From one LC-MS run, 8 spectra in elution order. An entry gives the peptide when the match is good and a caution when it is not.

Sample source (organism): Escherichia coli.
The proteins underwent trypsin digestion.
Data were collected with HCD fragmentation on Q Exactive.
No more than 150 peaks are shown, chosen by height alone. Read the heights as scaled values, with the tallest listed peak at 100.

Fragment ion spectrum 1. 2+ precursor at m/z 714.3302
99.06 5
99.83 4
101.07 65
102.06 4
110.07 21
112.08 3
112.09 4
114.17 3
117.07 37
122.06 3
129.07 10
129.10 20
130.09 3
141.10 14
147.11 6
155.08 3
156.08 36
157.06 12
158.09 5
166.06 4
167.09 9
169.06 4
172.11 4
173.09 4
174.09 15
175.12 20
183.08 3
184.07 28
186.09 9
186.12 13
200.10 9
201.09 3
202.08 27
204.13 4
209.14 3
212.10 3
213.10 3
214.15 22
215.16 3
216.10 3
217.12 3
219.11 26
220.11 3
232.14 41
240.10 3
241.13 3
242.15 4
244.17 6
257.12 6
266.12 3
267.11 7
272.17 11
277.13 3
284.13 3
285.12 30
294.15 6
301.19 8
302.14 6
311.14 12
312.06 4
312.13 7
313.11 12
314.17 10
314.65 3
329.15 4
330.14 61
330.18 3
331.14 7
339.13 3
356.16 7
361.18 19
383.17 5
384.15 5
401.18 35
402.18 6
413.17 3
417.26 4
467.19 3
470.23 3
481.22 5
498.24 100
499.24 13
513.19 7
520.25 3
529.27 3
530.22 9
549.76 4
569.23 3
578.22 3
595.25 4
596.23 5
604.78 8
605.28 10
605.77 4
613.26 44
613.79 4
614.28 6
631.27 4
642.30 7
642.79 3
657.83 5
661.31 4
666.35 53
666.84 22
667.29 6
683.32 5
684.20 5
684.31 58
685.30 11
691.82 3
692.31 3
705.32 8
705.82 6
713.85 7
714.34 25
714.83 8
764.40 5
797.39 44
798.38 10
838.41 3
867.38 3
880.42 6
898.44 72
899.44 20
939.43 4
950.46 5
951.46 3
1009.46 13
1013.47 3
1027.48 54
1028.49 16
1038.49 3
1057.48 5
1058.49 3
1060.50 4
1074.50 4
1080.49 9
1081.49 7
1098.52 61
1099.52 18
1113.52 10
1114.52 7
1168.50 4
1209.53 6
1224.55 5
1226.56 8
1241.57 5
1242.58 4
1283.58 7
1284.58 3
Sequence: [Carbamidomethyl]-SGQAETLADHEGR
Posterior probability: 85%
Modified residues: carbamidomethylation on the N-terminus
Mass error: +1.5 ppm
Ion assignments: 498.24 [y4]; 898.44 [y8]; 101.07 [imm Q]; 330.14 [b3]; 1098.52 [y10]; 684.31 [y6]; 1027.48 [y9]; 797.39 [y7]; 613.26 [y5]; 232.14 [y2]; 117.07 [a1]; 401.18 [b4]; 184.07 [b2-H2O]; 202.08 [b2]; 110.07 [imm H]; 899.44 [y8 13C]; 175.12 [y1]; 361.18 [y3]; 1099.52 [y10 13C]; 1028.49 [y9 13C]; 174.09 [a2]; 499.24 [y4 13C]; 1009.46 [y9-H2O]; 313.11 [b3-NH3]; 311.14 [int(QAE-H2O)]; 605.28 [y11-NH3++]; 186.09 [int(GQ)]; 200.10 [int(QA)]; 530.22 [b5]; 705.32 [precursor-H2O++]; 604.78 [y11-H2O++]; 1226.56 [y11]; 642.30 [y12++]; 312.13 [b3-H2O]; 513.19 [b5-NH3]; 331.14 [b3 13C]; 267.11 [int(HE)]; 257.12 [int(GQA)]; 402.18 [b4 13C]; 880.42 [y8-H2O]; 705.82 [precursor-H2O++ 13C]; 384.15 [b4-NH3]; 158.09 [y1-NH3]; 481.22 [y4-NH3]; 383.17 [b4-H2O]; 549.76 [y10++]; 329.15 [int(QAE)]; 102.06 [imm E]; 172.11 [int(QA-CO)]; 112.09 [imm R-NH3]; 595.25 [y5-H2O]; 631.27 [b6]; 173.09 [int(AE-CO)]; 613.79 [y11++]; 183.08 [int(AE-H2O)]; 201.09 [int(AE)]

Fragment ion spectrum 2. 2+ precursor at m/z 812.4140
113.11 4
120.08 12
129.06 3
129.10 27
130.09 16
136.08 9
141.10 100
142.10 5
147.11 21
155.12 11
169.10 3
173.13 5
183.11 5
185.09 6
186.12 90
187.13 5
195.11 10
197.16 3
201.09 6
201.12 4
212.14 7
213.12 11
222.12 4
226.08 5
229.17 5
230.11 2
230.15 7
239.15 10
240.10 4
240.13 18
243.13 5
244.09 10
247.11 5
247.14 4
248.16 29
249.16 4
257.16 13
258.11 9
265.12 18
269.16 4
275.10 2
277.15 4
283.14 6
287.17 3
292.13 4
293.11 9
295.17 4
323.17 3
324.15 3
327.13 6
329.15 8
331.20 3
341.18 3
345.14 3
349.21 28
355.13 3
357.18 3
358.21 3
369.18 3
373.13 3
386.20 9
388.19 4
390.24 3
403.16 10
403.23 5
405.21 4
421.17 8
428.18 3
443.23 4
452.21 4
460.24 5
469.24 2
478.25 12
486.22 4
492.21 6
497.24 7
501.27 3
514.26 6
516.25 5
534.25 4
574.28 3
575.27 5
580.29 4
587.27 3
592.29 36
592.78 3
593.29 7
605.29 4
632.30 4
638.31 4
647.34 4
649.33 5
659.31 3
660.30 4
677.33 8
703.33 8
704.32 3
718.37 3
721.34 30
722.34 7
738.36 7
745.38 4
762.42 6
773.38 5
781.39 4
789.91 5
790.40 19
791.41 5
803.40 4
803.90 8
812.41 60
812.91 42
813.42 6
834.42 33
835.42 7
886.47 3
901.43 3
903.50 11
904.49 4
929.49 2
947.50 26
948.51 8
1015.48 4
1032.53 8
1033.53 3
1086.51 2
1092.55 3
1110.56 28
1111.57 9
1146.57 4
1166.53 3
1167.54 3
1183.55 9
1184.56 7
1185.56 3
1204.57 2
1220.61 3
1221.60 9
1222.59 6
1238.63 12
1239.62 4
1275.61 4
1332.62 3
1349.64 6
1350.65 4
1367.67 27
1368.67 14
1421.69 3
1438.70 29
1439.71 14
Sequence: [Carbamidomethyl]-KAEQYLLENETTK
Posterior probability: 90%
Modified residues: carbamidomethylation on the N-terminus
Mass error: -1.1 ppm
Ion assignments: 186.12 [b1]; 812.41 [precursor++]; 812.91 [precursor++ 13C]; 592.29 [y5]; 834.42 [y7]; 721.34 [y6]; 1438.70 [y12]; 248.16 [y2]; 1110.56 [y9]; 349.21 [y3]; 129.10 [y1-H2O]; 1367.67 [y11]; 947.50 [y8]; 147.11 [y1]; 790.40 [b6]; 240.13 [b2-NH3]; 130.09 [y1-NH3]; 1439.71 [y12 13C]; 1368.67 [y11 13C]; 257.16 [b2]; 1238.63 [y10]; 478.25 [y4]; 903.50 [b7]; 239.15 [b2-H2O]; 244.09 [int(EN)]; 403.16 [int(EQY-H2O)]; 136.08 [imm Y]; 1111.57 [y9 13C]; 1221.60 [y10-NH3]; 258.11 [int(EQ)]; 386.20 [b3]; 677.33 [b5]; 329.15 [int(AEQ)]; 948.51 [y8 13C]; 803.90 [precursor-NH3++]; 421.17 [int(EQY)]; 703.33 [y6-H2O]; 1032.53 [b8]; 835.42 [y7 13C]; 230.15 [y2-H2O]; 722.34 [y6 13C]; 497.24 [b4-NH3]; 593.29 [y5 13C]; 1349.64 [y11-H2O]; 492.21 [int(AEQY)]; 514.26 [b4]; 327.13 [int(NET-H2O)]; 762.42 [a6]; 813.42 [precursor++ 13C2]; 201.09 [int(AE)]; 460.24 [y4-H2O]; 229.17 [a2]; 791.41 [b6 13C]; 187.13 [b1 13C]; 243.13 [int(LE)]; 226.08 [int(EN-H2O)]; 773.38 [b6-NH3]; 575.27 [y5-NH3]; 649.33 [a5]; 534.25 [int(EQYL)]; 803.40 [precursor-H2O++]; 660.30 [b5-NH3]; 240.10 [int(EQ-H2O)]; 1275.61 [b10]; 1146.57 [b9]; 249.16 [int(YL-CO)]; 1350.65 [y11-H2O 13C]; 904.49 [b7 13C]; 1239.62 [y10 13C]; 292.13 [int(QY)]; 638.31 [b10++]; 405.21 [int(QYL)]; 277.15 [int(YL)]; 486.22 [int(LENE)]; 574.28 [y5-H2O]; 358.21 [a3]; 1220.61 [y10-H2O]; 1033.53 [b8 13C]; 659.31 [b5-H2O]; 886.47 [b7-NH3]; 1092.55 [y9-H2O]; 369.18 [b3-NH3]; 1421.69 [y12-NH3]; 357.18 [int(LEN)]; 373.13 [int(ENE)]; 355.13 [int(ENE-H2O)]; 345.14 [int(NET)]; 390.24 [int(YLL)]; 331.20 [y3-H2O]; 929.49 [y8-H2O]; 230.11 [int(EQ-CO)]

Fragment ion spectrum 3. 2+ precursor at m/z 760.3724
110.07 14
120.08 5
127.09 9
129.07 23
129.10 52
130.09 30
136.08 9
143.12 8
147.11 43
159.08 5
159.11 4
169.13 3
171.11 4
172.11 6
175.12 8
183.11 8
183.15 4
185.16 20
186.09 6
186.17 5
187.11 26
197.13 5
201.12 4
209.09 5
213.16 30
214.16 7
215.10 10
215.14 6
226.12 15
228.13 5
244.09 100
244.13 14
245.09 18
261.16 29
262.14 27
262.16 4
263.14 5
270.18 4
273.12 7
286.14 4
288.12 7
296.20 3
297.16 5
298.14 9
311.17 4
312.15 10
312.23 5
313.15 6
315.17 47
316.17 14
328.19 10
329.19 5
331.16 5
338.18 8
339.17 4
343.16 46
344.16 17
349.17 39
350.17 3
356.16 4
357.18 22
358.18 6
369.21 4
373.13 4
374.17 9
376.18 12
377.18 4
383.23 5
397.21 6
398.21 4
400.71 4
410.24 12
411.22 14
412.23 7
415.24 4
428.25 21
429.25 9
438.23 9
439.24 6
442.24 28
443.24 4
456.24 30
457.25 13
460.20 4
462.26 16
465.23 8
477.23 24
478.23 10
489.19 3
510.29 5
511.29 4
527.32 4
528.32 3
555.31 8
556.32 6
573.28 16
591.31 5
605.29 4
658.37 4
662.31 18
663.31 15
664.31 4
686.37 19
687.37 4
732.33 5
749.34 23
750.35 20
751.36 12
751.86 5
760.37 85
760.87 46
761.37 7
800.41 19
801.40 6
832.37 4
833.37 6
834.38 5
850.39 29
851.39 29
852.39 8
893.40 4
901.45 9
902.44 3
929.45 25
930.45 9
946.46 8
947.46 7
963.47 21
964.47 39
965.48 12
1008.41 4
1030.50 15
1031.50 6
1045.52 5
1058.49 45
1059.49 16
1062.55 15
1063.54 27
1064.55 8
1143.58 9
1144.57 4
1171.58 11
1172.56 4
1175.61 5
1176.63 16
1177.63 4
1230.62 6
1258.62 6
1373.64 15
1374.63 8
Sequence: [Carbamidomethyl]-RLDMLNEELSDK
Posterior probability: 40%
Other candidates: RLD[Carbamidomethyl]MLNEELSDK (15%)
The site of the modification is ambiguous.
Ion assignments under the best match: 760.37 [precursor++]; 129.10 [y1-H2O]; 760.87 [precursor++ 13C]; 1058.49 [b8]; 147.11 [y1]; 349.17 [y3]; 130.09 [y1-NH3]; 442.24 [b3]; 262.14 [y2]; 929.45 [b7]; 357.18 [int(LNE)]; 800.41 [b6]; 686.37 [b5]; 573.28 [b4]; 1059.49 [b8 13C]; 462.26 [y4]; 1030.50 [a8]; 1373.64 [b11]; 244.13 [y2-H2O]; 1171.58 [b9]; 1143.58 [a9]; 901.45 [a7]; 930.45 [b7 13C]; 1374.63 [b11 13C]; 465.23 [b7++]; 761.37 [precursor++ 13C2]; 1031.50 [a8 13C]; 1230.62 [a10]; 1258.62 [b10]; 331.16 [y3-H2O]; 591.31 [y5]; 443.24 [b3 13C]; 687.37 [b5 13C]; 373.13 [int(NEE)]; 658.37 [a5]; 400.71 [b6++]; 339.17 [int(LNE-H2O)]; 350.17 [y3 13C]

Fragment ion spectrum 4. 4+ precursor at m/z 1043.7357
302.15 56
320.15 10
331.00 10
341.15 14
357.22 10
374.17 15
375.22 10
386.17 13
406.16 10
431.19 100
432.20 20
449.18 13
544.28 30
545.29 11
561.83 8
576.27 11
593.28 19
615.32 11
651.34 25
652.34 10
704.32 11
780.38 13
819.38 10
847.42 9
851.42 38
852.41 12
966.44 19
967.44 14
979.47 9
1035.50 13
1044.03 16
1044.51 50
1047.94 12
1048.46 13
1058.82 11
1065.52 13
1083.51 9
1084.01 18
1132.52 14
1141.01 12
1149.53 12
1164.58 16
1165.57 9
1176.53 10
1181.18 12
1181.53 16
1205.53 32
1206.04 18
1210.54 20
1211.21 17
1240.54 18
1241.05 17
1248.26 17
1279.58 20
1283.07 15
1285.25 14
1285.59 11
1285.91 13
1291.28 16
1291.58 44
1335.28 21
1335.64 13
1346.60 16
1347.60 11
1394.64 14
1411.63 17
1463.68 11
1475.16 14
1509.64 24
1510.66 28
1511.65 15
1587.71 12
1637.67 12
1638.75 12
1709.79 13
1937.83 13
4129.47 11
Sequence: [Carbamidomethyl]-LMEIAQQQHAQQQTAGADASANNAKDDDVVDAEFEEVK
Posterior probability: 75%
Ion assignments: 431.19 [b3]; 302.15 [b2]; 851.42 [y7]; 544.28 [b4]; 651.34 [y5]; 1509.64 [y13]; 432.20 [b3 13C]; 966.44 [y8]; 1240.54 [y24++]; 1084.01 [y20++ 13C]; 1241.05 [y24++ 13C]; 1164.58 [y10]; 1346.60 [y26-NH3++]; 374.17 [int(MEI)]; 967.44 [y8 13C]; 1394.64 [y12]; 1065.52 [y9]; 780.38 [y6]; 1335.64 [b11]; 852.41 [y7 13C]; 1141.01 [y21++]; 1463.68 [b12]; 545.29 [b4 13C]; 615.32 [b5]; 406.16 [int(EFE)]; 375.22 [y3]; 357.22 [y3-H2O]; 1176.53 [y22++]; 819.38 [y14++]; 652.34 [y5 13C]; 1165.57 [y10 13C]; 1083.51 [y20++]

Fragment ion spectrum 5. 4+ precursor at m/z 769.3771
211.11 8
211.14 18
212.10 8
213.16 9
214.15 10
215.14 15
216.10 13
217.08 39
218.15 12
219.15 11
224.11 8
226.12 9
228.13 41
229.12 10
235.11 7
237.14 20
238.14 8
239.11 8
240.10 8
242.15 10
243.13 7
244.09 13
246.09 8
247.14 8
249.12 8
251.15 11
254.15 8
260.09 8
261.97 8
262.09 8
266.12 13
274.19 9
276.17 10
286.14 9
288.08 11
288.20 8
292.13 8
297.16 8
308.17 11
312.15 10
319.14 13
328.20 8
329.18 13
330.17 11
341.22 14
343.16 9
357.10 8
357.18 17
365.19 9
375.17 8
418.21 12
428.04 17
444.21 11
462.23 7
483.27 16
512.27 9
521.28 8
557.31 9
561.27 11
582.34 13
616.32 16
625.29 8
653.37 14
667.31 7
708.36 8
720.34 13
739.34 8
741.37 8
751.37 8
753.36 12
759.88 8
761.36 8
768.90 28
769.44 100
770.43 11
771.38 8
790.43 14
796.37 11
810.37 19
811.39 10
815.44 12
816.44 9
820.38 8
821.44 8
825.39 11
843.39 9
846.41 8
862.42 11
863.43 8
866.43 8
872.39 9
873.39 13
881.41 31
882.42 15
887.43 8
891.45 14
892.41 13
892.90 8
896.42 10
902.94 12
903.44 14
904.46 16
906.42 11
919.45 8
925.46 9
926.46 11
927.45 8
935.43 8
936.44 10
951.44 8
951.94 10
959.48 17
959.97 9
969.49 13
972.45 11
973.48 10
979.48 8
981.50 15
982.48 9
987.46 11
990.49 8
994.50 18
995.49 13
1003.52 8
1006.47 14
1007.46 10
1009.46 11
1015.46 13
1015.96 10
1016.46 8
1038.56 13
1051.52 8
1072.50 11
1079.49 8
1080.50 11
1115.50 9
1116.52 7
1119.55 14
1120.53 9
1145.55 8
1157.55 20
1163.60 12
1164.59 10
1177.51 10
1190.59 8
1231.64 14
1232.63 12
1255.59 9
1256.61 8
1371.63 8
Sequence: KAEQWATGLK[Glutaryl]YDANNIYLAANYGETR
Posterior probability: 25%
Other candidates: K[Glutaryl]AEQWATGLKYDANNIYLAANYGETR (10%)
The site of the modification is ambiguous.
Ion assignments under the best match: 881.41 [y8]; 1157.55 [y10]; 810.37 [y7]; 994.50 [y9]; 959.48 [b16++]; 882.42 [y8 13C]; 903.44 [b15++ 13C]; 329.18 [b3]; 753.36 [b12++]; 902.94 [b15++]; 444.21 [y4-H2O]; 811.39 [y21+++]; 276.17 [y2]; 312.15 [b3-NH3]; 625.29 [y5]; 739.34 [y6]; 741.37 [y13-NH3++]; 462.23 [y4]

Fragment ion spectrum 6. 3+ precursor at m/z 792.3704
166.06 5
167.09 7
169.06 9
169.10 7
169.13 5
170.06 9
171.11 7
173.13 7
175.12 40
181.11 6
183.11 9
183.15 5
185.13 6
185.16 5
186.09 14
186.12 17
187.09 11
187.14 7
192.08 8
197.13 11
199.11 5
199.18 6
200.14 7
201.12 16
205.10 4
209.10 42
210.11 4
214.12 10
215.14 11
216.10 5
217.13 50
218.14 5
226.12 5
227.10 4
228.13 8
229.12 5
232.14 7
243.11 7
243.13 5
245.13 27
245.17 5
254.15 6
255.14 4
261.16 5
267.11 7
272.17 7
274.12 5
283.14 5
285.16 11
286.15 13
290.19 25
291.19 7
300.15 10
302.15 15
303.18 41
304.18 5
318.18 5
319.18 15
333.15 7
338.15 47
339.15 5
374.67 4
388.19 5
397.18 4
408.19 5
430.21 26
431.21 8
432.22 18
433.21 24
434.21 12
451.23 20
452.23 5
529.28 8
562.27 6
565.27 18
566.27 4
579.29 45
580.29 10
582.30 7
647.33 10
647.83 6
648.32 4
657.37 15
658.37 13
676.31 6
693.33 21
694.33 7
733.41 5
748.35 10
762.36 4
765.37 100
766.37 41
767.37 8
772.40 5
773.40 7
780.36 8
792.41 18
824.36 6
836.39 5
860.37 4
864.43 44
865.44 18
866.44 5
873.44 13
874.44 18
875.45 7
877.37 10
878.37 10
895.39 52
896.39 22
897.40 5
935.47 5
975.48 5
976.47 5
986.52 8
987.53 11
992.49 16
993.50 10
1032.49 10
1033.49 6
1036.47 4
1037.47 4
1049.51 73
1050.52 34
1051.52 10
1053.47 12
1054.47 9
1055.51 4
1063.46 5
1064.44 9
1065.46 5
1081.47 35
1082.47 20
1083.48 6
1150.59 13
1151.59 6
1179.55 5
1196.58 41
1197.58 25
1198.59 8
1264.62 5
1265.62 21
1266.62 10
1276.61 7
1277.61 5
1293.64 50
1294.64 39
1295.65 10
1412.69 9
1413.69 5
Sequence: AHELNQSDWPFGQVWFEQR selected as M+1
Posterior probability: 99%
Modified residues: none
Ion assignments: 765.37 [y5]; 1049.51 [y8]; 895.39 [b8]; 1293.64 [y10]; 217.13 [int(PF-CO)]; 338.15 [b3]; 579.29 [y4]; 864.43 [y6]; 209.10 [b2]; 303.18 [y2]; 1196.58 [y9]; 766.37 [y5 13C]; 175.12 [y1]; 1294.64 [y10 13C]; 1081.47 [b9]; 1050.52 [y8 13C]; 245.13 [int(PF)]; 430.21 [int(PFGQ)]; 1197.58 [y9 13C]; 896.39 [b8 13C]; 693.33 [b6]; 451.23 [b4]; 1082.47 [b9 13C]; 432.22 [y3]; 565.27 [b5]; 865.44 [y6 13C]; 992.49 [y7]; 302.15 [int(PFG)]; 186.09 [int(GQ)]; 286.15 [y2-NH3]; 1053.47 [a9]; 215.14 [int(EL-CO)]; 285.16 [int(GQV)]; 647.33 [y10++]; 1032.49 [y8-NH3]; 580.29 [y4 13C]; 878.37 [b8-NH3]; 1051.52 [y8 13C2]; 748.35 [y5-NH3]; 993.50 [y7 13C]; 877.37 [b8-H2O]; 1295.65 [y10 13C2]; 1064.44 [b9-NH3]; 1054.47 [a9 13C]; 1198.59 [y9 13C2]; 228.13 [int(LN)]; 780.36 [b7]; 431.21 [int(PFGQ) 13C]; 529.28 [int(PFGQV)]; 767.37 [y5 13C2]; 694.33 [b6 13C]; 1276.61 [y10-NH3]; 243.11 [int(NQ)]; 200.14 [int(LN-CO)]; 267.11 [int(HE)]; 333.15 [int(FGQ)]; 562.27 [y4-NH3]; 181.11 [a2]; 1083.48 [b9 13C2]; 1033.49 [y8-NH3 13C]; 676.31 [b6-NH3]; 647.83 [y10++ 13C]; 304.18 [y2 13C]; 866.44 [y6 13C2]; 339.15 [b3 13C]; 1179.55 [y9-NH3]; 216.10 [int(QS)]; 243.13 [int(EL)]; 283.14 [b5++]; 897.40 [b8 13C2]; 218.14 [int(PF-CO) 13C]; 1277.61 [y10-NH3 13C]; 226.12 [b4++]; 1063.46 [b9-H2O]; 452.23 [b4 13C]; 1036.47 [b17++]; 210.11 [b2 13C]; 566.27 [b5 13C]; 374.67 [y5-NH3++]; 205.10 [int(FG)]

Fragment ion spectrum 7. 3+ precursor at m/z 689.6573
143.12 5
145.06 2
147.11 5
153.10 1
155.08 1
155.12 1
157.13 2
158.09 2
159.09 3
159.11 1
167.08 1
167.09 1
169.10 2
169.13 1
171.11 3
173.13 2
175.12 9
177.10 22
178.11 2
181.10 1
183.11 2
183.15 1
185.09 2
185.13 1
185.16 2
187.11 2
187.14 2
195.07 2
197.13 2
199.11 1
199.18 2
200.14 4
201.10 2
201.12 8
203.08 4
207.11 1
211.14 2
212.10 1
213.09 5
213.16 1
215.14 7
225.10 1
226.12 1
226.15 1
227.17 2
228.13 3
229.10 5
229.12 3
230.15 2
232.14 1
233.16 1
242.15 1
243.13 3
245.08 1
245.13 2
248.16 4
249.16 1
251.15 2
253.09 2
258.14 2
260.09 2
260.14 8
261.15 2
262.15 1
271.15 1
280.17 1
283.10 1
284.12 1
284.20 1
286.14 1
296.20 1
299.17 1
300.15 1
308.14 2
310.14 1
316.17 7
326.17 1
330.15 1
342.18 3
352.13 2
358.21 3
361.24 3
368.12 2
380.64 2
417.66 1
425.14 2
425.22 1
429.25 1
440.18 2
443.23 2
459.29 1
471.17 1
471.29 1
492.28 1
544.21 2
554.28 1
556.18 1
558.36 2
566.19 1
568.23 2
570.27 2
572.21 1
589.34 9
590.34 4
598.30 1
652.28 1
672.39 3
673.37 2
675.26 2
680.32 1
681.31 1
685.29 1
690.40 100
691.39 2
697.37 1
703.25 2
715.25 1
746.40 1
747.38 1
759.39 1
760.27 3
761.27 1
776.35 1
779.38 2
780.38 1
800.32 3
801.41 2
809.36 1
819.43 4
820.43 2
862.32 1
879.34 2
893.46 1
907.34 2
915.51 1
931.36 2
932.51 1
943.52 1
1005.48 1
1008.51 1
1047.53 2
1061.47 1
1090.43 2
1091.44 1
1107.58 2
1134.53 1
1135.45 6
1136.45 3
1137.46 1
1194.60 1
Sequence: [Carbamidomethyl]-FMDDHGFLDIETPMLTK
Posterior probability: 60%
Other candidates: FMDDH[Carbamidomethyl]GFLDIETPMLTK (10%)
The site of the modification is ambiguous.
Ion assignments under the best match: 177.10 [a1]; 589.34 [y5]; 1135.45 [b9]; 147.11 [y1]; 248.16 [y2]; 590.34 [y5 13C]; 819.43 [y7]; 361.24 [y3]; 1136.45 [b9 13C]; 760.27 [b6]; 342.18 [int(PML)]; 443.23 [int(TPML)]; 308.14 [a2]; 907.34 [b7]; 178.11 [a1 13C]; 703.25 [b5]; 380.64 [b6++]; 820.43 [y7 13C]; 425.14 [int(DDHG)]; 675.26 [a5]; 568.23 [b9++]; 1047.53 [y9]; 368.12 [int(DDH)]; 673.37 [y6-NH3]; 801.41 [y7-H2O]; 352.13 [b5++]; 230.15 [y2-H2O]; 879.34 [a7]; 330.15 [int(TPM)]; 932.51 [y8]; 492.28 [y4]; 761.27 [b6 13C]; 1137.46 [b9 13C2]; 566.19 [b4]

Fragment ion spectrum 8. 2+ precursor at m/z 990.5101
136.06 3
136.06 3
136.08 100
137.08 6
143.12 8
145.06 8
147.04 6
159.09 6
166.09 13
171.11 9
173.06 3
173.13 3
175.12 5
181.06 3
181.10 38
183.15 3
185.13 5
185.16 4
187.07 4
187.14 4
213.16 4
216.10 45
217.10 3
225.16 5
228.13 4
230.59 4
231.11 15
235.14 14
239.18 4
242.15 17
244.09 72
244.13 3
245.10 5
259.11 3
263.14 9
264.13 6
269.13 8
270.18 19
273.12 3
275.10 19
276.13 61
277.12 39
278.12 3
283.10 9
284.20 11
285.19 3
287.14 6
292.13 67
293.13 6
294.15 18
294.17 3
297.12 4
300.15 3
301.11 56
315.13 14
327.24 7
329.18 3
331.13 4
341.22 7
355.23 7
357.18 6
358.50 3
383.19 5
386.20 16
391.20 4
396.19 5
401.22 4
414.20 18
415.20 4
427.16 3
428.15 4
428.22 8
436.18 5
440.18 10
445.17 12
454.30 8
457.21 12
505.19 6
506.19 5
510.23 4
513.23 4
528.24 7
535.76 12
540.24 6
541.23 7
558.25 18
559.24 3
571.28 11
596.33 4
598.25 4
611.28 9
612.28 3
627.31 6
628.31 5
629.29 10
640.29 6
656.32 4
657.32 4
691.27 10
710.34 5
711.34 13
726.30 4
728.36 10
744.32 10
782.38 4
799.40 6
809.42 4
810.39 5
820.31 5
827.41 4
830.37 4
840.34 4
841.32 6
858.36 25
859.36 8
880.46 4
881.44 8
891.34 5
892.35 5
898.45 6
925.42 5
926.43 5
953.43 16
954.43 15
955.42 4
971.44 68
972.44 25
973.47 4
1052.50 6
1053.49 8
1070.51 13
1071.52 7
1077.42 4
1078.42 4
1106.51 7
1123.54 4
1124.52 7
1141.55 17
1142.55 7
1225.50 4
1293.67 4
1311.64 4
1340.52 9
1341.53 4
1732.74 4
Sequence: [Carbamidomethyl]-DAGINTDNIVALGLVYQF
Posterior probability: 35%
Other candidates: D[Carbamidomethyl]AGINTDNIVALGLVYQF (20%)
The site of the modification is ambiguous.
Ion assignments under the best match: 136.08 [imm Y]; 244.09 [b2]; 971.44 [b9]; 292.13 [int(YQ)]; 276.13 [y2-H2O]; 301.11 [b3]; 216.10 [a2]; 277.12 [y2-NH3]; 972.44 [b9 13C]; 858.36 [b8]; 270.18 [int(GLV)]; 414.20 [b4]; 294.15 [y2]; 242.15 [int(AGI)]; 1141.55 [b11]; 953.43 [b9-H2O]; 386.20 [a4]; 954.43 [b9-H2O 13C]; 235.14 [int(VY-CO)]; 166.09 [y1]; 1070.51 [b10]; 445.17 [int(NTDN)]; 457.21 [y3]; 284.20 [int(IVA)]; 629.29 [b6]; 744.32 [b7]; 440.18 [y3-NH3]; 283.10 [b3-H2O]; 171.11 [int(GI)]; 611.28 [b6-H2O]; 263.14 [int(VY)]; 143.12 [int(GI-CO)]; 145.06 [a1]; 859.36 [b8 13C]; 1053.49 [b10-NH3]; 355.23 [int(ALGL)]; 1124.52 [b11-NH3]; 528.24 [b5]; 1071.52 [b10 13C]; 341.22 [int(VALG)]; 1142.55 [b11 13C]; 841.32 [b8-NH3]; 264.13 [int(YQ-CO)]; 1052.50 [b10-H2O]; 137.08 [imm Y 13C]; 293.13 [int(YQ) 13C]; 185.13 [int(AL)]; 245.10 [b2 13C]; 396.19 [b4-H2O]; 726.30 [b7-H2O]; 830.37 [a8]; 391.20 [int(VYQ)]; 213.16 [int(IV)]; 510.23 [b5-H2O]; 415.20 [b4 13C]; 185.16 [int(IV-CO)]; 1123.54 [b11-H2O]; 228.13 [int(IN)]; 331.13 [int(NTD)]; 840.34 [b8-H2O]; 329.18 [int(INT)]; 173.06 [b1]; 278.12 [y2-NH3 13C]; 217.10 [a2 13C]; 273.12 [a3]